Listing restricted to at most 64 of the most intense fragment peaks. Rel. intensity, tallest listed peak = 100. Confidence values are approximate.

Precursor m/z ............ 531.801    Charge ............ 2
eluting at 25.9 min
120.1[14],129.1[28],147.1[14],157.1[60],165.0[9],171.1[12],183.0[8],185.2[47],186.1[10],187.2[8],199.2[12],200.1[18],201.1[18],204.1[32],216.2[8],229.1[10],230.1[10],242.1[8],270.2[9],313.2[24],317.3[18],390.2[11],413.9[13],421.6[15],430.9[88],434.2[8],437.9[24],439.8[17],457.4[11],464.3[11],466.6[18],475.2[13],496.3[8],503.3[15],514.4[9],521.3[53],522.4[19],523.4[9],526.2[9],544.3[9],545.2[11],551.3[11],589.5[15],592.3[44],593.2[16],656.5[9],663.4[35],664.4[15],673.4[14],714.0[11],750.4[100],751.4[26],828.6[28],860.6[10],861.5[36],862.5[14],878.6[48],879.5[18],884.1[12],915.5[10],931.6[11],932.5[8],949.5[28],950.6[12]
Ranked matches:
#1 LAQSAAGFLGK [99%]
Mods: none | Monoisotopic mass: 1061.5869 Da | Explained intensity: 65% | Bond coverage: 10 of 10 | Source protein: Transcriptional regulator, AbrB family (Ccel_3088, B8I054) | Protein positions: 170-180 | Measured neutral mass: 1061.587 Da | Residues whose order the peaks leave open: none
Assigned peaks:
120.1: imm(F)
129.1: y1-H2O
147.1: y1
157.1: a2
185.2: b2
204.1: y2
313.2: b3
317.3: y3
430.9: y9-H2O++
439.8: y9++
464.3: y4
475.2: y10++
521.3: y5
522.4: y5 13C
592.3: y6
593.2: y6 13C
663.4: y7
664.4: y7 13C
750.4: y8
751.4: y8 13C
861.5: y9-NH3
862.5: y9-NH3 13C
878.6: y9
879.5: y9 13C
949.5: y10
950.6: y10 13C

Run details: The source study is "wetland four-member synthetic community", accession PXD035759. The sample: organism: Ruminiclostridium cellulolyticum + Desulfovibrio vulgaris + Methanospirillum hungatei + Methanosaeta concilii; strain: H10 + Hildenborough + JF-1 + GP6; material: cells (quad-culture cell pellet); medium: modified VM medium with 10 g/L cellulose. Digestion of the proteins employed trypsin. How were the spectra acquired? On LTQ Orbitrap Elite, using HCD. The fragment scans are low resolution (about ±0.5 m/z).